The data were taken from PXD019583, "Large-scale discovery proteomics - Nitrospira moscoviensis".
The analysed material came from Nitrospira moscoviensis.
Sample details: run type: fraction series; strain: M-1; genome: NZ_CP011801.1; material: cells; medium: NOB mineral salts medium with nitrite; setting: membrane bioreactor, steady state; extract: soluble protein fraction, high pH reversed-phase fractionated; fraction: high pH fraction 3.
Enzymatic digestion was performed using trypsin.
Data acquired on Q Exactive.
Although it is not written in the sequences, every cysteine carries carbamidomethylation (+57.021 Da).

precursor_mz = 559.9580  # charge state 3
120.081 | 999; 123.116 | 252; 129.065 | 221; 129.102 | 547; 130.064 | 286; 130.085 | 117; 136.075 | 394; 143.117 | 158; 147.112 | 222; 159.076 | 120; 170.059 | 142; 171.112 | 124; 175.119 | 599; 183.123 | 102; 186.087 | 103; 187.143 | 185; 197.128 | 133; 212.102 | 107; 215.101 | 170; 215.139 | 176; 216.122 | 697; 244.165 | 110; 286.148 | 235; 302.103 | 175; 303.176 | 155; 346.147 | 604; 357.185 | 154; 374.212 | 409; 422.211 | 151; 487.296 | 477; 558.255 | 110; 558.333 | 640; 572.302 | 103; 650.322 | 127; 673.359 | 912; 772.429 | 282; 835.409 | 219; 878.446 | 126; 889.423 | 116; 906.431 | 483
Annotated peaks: 129.065 internal-GA, 143.117 internal-AV-CO, 171.112 internal-AV, 175.119 y1, 186.087 b2, 215.101 internal-VD, 286.148 y2-NH3, 303.176 y2, 357.185 y3-NH3, 374.212 y3, 422.211 b4, 487.296 y4, 558.333 y5, 650.322 b6, 673.359 y6, 772.429 y7, 835.409 b8, 878.446 a9, 889.423 b9-NH3, 906.431 b9
Best hit: GQVHLDQGAVDALAQR (0.99)
PTMs: none; Elemental formula: C70H116N24O24; Monoisotopic mass: 1676.8594 Da; Mass error: -4.3 ppm; Intensity explained: 51%; Bond coverage: 11 of 15; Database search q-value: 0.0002; Source protein: Glutamate 5-kinase (proB, A0A0K2G8X7); Residues: 282-297; Protein's organism: Nitrospira moscoviensis; Neutral mass: 1676.852 Da; Residues whose order the peaks leave open: G1-Q2, V3-H4, L5-D6, Q7-G8